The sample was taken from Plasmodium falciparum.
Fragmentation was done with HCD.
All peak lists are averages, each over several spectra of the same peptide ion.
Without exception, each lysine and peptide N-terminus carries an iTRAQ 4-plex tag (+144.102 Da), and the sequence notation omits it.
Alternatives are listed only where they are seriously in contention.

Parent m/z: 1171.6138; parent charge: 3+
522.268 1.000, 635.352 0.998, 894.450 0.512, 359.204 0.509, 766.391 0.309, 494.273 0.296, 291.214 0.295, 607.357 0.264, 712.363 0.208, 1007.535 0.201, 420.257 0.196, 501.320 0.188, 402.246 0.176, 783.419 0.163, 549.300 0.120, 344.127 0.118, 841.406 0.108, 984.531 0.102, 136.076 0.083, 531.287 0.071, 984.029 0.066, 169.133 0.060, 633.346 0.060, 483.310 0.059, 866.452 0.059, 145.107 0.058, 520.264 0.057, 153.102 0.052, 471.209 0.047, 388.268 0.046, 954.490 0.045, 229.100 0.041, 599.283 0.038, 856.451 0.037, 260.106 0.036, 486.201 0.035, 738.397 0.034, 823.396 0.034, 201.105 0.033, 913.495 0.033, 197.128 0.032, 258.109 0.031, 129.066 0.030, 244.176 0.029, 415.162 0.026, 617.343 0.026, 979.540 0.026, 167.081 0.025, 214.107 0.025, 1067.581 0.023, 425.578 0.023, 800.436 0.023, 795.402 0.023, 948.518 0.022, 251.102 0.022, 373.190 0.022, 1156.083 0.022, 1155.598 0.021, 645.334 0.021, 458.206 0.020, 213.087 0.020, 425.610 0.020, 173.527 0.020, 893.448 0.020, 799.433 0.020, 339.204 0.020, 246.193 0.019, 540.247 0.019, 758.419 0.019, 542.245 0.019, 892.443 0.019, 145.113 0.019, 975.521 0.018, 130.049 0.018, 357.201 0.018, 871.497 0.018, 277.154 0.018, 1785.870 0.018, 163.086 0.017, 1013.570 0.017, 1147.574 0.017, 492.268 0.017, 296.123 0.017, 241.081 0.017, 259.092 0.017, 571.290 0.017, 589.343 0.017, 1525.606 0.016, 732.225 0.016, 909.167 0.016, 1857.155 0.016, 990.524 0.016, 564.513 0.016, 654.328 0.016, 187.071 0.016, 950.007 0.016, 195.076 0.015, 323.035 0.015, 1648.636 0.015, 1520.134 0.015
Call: VDYIMQLPVPMDAALNKEELLEYEEK
Chance of being right: 0.99
Theoretical neutral mass: 3511.8196 Da | Backbone bonds with an ion: 19 of 25 | Residues whose order the peaks leave open: P8-V9, P10-D12, A14-L15, K17-E19
Ions assigned:
  522.268 b3+
  635.352 b4+
  894.450 b6+
  359.204 b2+
  766.391 b5+
  494.273 a3+
  291.214 y1+
  607.357 a4+
  712.363 y4+
  1007.535 b7+
  420.257 y2+
  402.246 y2-H2O+
  549.300 y3+
  344.127 int(PMD)
  841.406 y5+
  984.531 y14++ iso1
  136.076 imm(Y)
  531.287 y3-H2O+
  984.029 y14++
  169.133 int(PV-CO)
  866.452 a6+
  145.107 whole tag
  954.490 y6+
  229.100 int(PM)
  599.283 int(PMDAAL)
  856.451 y11++
  260.106 int(MQ)
  486.201 int(PMDAA)
  738.397 a5+
  823.396 y5-H2O+
  201.105 int(PM-CO)
  197.128 int(PV)
  258.109 int(DAA)
  244.176 b1+
  415.162 int(PMDA)
  617.343 b4-H2O+
  979.540 a7+
  1067.581 y7+
  948.518 y13++
  373.190 int(IMQ)
  1156.083 y17++ iso1
  1155.598 y17++
  645.334 int(NKEE)
  799.433 y10++
  339.204 int(QLP)
  540.247 int(PVPMD)
  975.521 y14-NH3++
  277.154 int(YI)
  241.081 int(EE-H2O)
  259.092 int(EE)
  654.328 y9-H2O++
  187.071 int(DA)